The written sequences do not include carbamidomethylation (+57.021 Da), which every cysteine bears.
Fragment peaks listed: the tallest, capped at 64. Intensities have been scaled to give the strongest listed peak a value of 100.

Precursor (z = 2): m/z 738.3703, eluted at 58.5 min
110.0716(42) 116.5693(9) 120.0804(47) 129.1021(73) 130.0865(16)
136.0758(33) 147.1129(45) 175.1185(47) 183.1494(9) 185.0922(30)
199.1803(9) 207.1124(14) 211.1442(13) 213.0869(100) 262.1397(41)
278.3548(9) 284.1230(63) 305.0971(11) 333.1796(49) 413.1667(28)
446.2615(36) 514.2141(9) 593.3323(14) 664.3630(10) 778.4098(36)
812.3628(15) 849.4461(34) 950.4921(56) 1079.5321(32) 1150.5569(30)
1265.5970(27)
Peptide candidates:
1. IPDAETANAFIADK (99%)
Modifications: none
Elemental formula: C65H102N16O23
Monoisotopic mass: 1474.7304 Da
Cleavages seen: 12 of 13
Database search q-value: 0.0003
Source protein: Bifunctional protein PutA (SAMN04488557_0955, A0A1I7N0Q7)
Location: 99-112
Neutral mass: 1474.726 Da
Order taken from the database: I1-P2
Peaks accounted for: {"120.0804": "immonium F", "129.1021": "y1-H2O", "130.0865": "y1-NH3", "147.1129": "y1", "183.1494": "a2", "185.0922": "int PD-CO", "211.1442": "b2", "213.0869": "int PD", "262.1397": "y2", "284.1230": "int PDA", "333.1796": "y3", "413.1667": "int PDAE", "446.2615": "y4", "514.2141": "int PDAET", "593.3323": "y5", "664.3630": "y6", "778.4098": "y7", "849.4461": "y8", "950.4921": "y9", "1079.5321": "y10", "1150.5569": "y11", "1265.5970": "y12"}

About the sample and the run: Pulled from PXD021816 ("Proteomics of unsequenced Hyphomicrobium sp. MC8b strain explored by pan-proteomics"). The sample was obtained from Hyphomicrobium sp. MC8b. The sample: strain: MC8b; material: cells; medium: mineral minimal medium; time: exponential phase; genome: PRJEB40967. Digestion of the proteins employed trypsin. Instrument used: Q Exactive HF.